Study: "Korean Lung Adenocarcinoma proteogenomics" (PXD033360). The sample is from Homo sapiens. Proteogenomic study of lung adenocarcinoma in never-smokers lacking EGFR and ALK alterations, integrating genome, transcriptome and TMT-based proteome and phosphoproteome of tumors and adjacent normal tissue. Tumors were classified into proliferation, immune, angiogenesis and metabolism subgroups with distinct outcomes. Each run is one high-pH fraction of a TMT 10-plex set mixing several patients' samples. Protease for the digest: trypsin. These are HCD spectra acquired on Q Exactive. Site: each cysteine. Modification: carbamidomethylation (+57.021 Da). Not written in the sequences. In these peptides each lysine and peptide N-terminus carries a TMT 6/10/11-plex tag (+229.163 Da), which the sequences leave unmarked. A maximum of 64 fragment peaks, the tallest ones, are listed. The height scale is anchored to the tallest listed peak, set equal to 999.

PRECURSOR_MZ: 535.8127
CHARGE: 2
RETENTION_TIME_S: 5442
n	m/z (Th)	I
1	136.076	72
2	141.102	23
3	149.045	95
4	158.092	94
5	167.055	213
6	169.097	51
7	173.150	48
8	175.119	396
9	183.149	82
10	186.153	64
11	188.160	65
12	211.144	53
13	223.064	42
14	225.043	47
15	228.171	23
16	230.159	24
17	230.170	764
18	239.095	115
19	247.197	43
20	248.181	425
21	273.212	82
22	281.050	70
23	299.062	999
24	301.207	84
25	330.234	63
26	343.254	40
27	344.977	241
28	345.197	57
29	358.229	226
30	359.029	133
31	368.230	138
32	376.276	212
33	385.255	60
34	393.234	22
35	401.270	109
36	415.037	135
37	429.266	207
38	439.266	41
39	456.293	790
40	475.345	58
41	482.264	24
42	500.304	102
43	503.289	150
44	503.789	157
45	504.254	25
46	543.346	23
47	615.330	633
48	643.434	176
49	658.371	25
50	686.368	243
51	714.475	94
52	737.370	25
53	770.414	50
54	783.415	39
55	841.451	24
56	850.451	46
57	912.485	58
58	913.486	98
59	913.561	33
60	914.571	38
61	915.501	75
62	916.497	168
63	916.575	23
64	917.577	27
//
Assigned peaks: 158.09: y1-NH3, 175.12: y1, 230.17: tag ion, 273.21: a1, 301.21: b1, 330.23: a2, 358.23: b2, 368.23: y3-NH3, 385.26: y3, 401.27: a3, 429.27: b3, 439.27: y4-NH3, 456.29: y4, 500.30: b4, 615.33: b5, 658.37: a6, 686.37: b6, 770.41: y8, 783.42: b7
First choice: AGAADAPLR
Match probability: 0.99
PTMs: only the fixed ones
Molecular formula: C43[13C]4H80N13[15N]O14
Theoretical neutral mass: 1069.6083 Da
Mass error: +2.4 ppm
Bonds covered: 8 of 8
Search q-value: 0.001
Stretches of unproven order: none